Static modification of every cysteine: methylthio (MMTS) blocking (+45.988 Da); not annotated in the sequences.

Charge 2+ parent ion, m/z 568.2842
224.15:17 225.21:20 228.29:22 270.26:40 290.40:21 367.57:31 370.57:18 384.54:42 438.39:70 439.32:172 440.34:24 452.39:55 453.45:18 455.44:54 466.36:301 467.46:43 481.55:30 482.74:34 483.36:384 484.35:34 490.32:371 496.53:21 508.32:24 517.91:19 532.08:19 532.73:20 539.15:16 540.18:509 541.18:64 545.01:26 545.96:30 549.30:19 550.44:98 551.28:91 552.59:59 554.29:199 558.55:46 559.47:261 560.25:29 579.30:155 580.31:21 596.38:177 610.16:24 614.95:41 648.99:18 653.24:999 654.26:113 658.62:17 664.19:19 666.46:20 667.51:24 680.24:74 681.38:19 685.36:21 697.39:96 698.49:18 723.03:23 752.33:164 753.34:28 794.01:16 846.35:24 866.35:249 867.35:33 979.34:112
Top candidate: GVLNVITCDR
P(correct): 99%
Runners-up: n/a
Chemical formula: C46H82N14O15S2
Mass error: +1.1 ppm
Share of listed intensity explained: 69%
Bonds covered: 7 of 9
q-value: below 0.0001
Source protein: Succinate-semialdehyde dehydrogenase (BEMITA_LOCUS7400, A0A9P0A9J3)
Position in protein: 221-230
Order not fixed by the main ion series: G1-V2, D9-R10
Explained peaks: b3 270.26; y3 439.32; y3 isotope 440.34; b5 483.36; b5 isotope 484.35; y8++ 490.32; y4 540.18; y4 isotope 541.18; p-H2O++ 559.47; b6-NH3 579.30; b6-NH3 isotope 580.31; b6 596.38; y5 653.24; y5 isotope 654.26; b7 697.39; b7 isotope 698.49; y6 752.33; y6 isotope 753.34; b8 846.35; y7 866.35; y7 isotope 867.35; y8 979.34

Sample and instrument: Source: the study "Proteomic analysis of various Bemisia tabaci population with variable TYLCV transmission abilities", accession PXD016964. The sample was obtained from Bemisia tabaci. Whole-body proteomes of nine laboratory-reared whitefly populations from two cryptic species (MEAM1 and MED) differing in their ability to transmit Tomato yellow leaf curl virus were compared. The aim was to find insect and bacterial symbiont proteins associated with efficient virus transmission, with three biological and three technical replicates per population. Sample conditions: material: whole adult insects; medium: cotton seedlings. The digestion used trypsin. The mass spectrometer was LTQ Orbitrap Velos. MS2 resolution: low (0.5 m/z tolerance).